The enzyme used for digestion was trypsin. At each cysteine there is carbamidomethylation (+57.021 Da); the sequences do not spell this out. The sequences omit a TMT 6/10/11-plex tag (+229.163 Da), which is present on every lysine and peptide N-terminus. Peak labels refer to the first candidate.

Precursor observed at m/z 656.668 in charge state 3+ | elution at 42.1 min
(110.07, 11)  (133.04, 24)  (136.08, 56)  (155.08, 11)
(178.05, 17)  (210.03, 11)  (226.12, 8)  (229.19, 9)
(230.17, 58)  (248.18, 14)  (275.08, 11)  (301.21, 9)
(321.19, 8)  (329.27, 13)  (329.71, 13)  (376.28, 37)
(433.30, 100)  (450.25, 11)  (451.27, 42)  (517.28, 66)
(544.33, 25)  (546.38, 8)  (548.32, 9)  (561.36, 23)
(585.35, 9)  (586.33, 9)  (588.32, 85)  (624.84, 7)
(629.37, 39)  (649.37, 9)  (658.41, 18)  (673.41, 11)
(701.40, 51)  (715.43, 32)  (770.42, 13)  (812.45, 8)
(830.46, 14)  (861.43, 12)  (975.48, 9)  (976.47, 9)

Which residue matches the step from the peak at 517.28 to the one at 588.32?
The match is alanine (A): gap 71.04, residue mass 71.04.

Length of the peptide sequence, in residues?
Number of residues: 14.

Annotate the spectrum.
m/z 376.28: y1 +K
m/z 433.30: y2 +G
m/z 561.36: y3 +Q
m/z 658.41: y4 +P
m/z 329.71: y4++
m/z 715.43: y5 +G
m/z 830.46: y6 +D
m/z 301.21: b1 +A
m/z 517.28: b3 +TD
m/z 588.32: b4 +A
m/z 701.40: b5 +L
m/z 861.43: b6 +C
m/z 975.48: b7 +N
m/z 544.33: y3-NH3
m/z 321.19: y4-NH3++
m/z 812.45: y6-H2O
m/z 673.41: a5
m/z 155.08: internal GP
m/z 226.12: internal PQ
m/z 275.08: internal CN
m/z 133.04: immonium C(cam)
m/z 136.08: immonium Y
m/z 230.17: intact tag
m/z 976.47: b7 isotope

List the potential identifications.
ATDALCNYDGPQGK [99%]

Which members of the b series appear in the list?
b1, b3, b4, b5, b6 and b7.

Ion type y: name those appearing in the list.
y1, y2, y3, y4, y5 and y6.

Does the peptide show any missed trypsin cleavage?
No, none.

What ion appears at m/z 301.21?
The peak at m/z 301.21 comes from b1, that is, the first residue (A), charge 1+.